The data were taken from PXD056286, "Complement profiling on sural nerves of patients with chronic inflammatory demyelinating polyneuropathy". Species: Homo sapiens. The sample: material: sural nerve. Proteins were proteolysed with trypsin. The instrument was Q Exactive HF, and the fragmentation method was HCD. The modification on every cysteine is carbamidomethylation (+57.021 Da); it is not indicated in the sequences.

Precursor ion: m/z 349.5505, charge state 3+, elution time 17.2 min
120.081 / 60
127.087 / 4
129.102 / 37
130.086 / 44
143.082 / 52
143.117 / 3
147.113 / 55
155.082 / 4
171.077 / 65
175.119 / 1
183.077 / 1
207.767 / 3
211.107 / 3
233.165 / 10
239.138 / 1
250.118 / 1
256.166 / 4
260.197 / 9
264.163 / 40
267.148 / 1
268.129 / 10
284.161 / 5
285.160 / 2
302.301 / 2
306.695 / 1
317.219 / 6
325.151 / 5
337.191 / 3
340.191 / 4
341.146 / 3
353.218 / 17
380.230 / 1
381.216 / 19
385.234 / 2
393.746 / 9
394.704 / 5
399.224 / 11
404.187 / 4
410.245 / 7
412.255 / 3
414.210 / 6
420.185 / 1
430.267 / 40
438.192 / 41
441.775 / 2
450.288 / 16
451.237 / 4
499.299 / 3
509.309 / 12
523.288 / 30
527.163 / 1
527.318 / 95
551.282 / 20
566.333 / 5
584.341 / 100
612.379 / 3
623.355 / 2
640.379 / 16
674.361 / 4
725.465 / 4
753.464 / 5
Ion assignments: imm. F (120.081); y1-H2O (129.102); y1-NH3 (130.086); y1 (147.113); a2 (233.165); y2 (260.197); y6-NH3^2 (385.234); y6^2 (393.746); int. RQE (414.210); y7-NH3^2 (441.775); y7^2 (450.288); b5 (674.361)
Best candidate: FIRQEIIK
Match probability: 0.98
Modifications: none
Molecular formula: C49H83N13O12
Mass error: +1.2 ppm
Share of listed intensity explained: 27%
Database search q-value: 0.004